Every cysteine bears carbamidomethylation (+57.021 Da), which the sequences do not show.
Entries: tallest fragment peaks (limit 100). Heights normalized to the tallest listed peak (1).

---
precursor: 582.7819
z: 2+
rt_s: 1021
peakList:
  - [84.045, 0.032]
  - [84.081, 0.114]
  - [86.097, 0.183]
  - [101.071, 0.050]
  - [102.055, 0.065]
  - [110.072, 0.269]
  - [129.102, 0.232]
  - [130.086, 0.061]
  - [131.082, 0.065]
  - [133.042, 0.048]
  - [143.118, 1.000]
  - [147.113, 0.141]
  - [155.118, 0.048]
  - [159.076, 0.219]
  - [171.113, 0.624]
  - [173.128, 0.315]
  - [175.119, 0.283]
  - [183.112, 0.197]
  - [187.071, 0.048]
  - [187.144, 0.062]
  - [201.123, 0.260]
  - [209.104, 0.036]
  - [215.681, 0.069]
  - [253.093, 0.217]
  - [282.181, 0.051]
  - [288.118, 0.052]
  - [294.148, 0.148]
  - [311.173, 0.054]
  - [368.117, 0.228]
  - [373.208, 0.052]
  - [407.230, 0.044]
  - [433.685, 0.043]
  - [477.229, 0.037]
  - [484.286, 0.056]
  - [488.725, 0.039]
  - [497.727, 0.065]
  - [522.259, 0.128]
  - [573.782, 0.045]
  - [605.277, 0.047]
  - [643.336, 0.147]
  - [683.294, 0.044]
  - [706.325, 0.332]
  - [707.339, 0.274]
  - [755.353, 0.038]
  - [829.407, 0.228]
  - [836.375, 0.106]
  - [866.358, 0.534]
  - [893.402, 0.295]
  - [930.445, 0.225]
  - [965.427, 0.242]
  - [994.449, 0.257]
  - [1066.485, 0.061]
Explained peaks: 147.113 y1 +K; 294.148 y2 +M(ox); 407.230 y3 +L; 522.259 y4 +D; 707.339 y6 +GQ; 836.375 y7 +E; 893.402 y8 +G; 994.449 y9 +T; 497.727 y9²⁺; 171.113 b2 +AV; 129.102 y1-H2O; 130.086 y1-NH3; 643.336 y6-CH4SO; 829.407 y8-CH4SO; 930.445 y9-CH4SO; 488.725 y9-H2O²⁺; 311.173 b4-H2O; 143.118 a2; 131.082 int. TG-CO; 159.076 int. TG; 187.071 int. GE; 288.118 int. TGE; 84.045 immonium E-H2O; 84.081 immonium K-NH3; 86.097 immonium L/I; 101.071 immonium Q; 102.055 immonium E
Top candidate: AVTGEGQDLM(ox)K
Reliability: 99%
Mods: oxidation on M10 | Chemical formula: C47H81N13O19S | Calculated mass: 1163.5492 Da | Precursor error: +0.0 ppm | Cleavages seen: 8 of 10 | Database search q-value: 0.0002 | From protein: AIM24 family protein (FRAAL4342, Q0RHP1) | Protein positions: 66-76 | Taxon: Frankia alni
Probably mixed in: VTVCTQCAAR, 2+, precursor 583.28. Ions: 175.119 y1; 201.123 b2; 605.277 y5; 706.325 y6; 866.358 y7; 965.427 y8

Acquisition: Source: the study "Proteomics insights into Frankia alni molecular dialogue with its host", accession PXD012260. The origin of the sample is Frankia alni ACN14a. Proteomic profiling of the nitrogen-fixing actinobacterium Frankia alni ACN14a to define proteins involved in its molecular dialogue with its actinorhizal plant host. Recorded for this sample: strain: ACN14a. Digestion was done with trypsin. Analysis was carried out on Q Exactive.